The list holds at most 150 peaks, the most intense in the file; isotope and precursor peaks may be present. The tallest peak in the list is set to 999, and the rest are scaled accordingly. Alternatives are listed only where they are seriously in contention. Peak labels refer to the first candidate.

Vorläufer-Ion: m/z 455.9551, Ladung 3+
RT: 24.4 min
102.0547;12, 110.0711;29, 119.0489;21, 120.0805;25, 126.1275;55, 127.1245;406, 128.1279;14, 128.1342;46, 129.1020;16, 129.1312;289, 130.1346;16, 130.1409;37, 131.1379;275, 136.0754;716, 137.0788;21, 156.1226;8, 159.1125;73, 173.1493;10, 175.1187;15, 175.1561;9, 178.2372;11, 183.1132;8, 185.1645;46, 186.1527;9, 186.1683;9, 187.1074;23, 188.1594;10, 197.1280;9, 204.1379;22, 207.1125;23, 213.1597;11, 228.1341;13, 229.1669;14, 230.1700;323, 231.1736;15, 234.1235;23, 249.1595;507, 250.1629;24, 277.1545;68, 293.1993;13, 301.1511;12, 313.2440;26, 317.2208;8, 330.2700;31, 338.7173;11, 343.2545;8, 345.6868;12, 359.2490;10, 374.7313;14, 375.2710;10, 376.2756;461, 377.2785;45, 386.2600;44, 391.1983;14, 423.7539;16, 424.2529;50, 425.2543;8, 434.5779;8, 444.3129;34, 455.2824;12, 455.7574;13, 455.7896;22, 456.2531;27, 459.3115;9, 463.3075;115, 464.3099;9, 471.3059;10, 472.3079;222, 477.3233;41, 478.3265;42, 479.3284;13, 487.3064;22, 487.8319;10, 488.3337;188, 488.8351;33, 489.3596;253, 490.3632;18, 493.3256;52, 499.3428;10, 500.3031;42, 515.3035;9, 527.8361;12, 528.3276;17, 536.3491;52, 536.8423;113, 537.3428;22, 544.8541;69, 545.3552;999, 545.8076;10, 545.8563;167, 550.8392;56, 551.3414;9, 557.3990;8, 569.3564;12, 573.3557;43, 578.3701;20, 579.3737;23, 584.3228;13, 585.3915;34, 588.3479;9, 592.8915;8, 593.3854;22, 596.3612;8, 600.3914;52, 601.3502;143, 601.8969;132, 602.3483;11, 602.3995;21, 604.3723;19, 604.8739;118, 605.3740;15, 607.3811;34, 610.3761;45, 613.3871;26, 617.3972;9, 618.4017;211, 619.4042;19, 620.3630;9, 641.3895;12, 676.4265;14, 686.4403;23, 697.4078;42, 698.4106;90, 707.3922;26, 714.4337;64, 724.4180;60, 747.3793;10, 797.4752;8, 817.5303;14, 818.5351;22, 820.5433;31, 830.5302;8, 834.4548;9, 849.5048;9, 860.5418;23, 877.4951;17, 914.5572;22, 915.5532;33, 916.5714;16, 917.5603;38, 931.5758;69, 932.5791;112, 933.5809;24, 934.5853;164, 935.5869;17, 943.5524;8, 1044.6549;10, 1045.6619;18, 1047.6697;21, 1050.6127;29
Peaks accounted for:
102.05,imm E
126.13,reporter
127.12,reporter
128.13,reporter
128.13,reporter
129.13,reporter
130.13,reporter
130.14,reporter
131.14,reporter
136.08,imm Y
137.08,imm Y isotope
228.13,int. IN
230.17,whole tag
231.17,whole tag isotope
249.16,a2
250.16,a2 isotope
277.15,b2
359.25,y1-NH3
374.73,b4 2+
376.28,y1
377.28,y1 isotope
391.20,b3
444.31,int. NK[TMT6plex]-CO
459.31,int. K[TMT6plex]E-CO
472.31,int. NK[TMT6plex]
487.31,int. K[TMT6plex]E
488.33,y4 2+
488.84,y4 2+ isotope
489.36,y2
490.36,y2 isotope
536.35,y5-H2O 2+
536.84,y5-NH3 2+
537.34,y5-NH3 2+ isotope
545.36,y5 2+
545.86,y5 2+ isotope
585.39,int. INK[TMT6plex]
592.89,y6-H2O 2+
593.39,y6-NH3 2+
600.39,y3-H2O
601.35,int. NK[TMT6plex]E
601.90,y6 2+
602.35,int. NK[TMT6plex]E isotope
602.40,y6 2+ isotope
618.40,y3
619.40,y3 isotope
714.43,int. INK[TMT6plex]E
849.50,a5
877.50,b5
Peptide: YINK[TMT6plex]EIK[TMT6plex]
Match confidence: high
Cleavages seen: 6 of 6
Protein: Clusterin (CLU, A0ABI7ZKA1)
Protein's organism: Felis catus
Order not shown by the fragments: none

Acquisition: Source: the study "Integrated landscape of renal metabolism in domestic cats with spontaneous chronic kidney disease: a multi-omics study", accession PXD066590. In terms of species, the sample is from Felis catus. Recorded for this sample: material: kidney medulla. Digested with trypsin. Instrument = Orbitrap Fusion Lumos.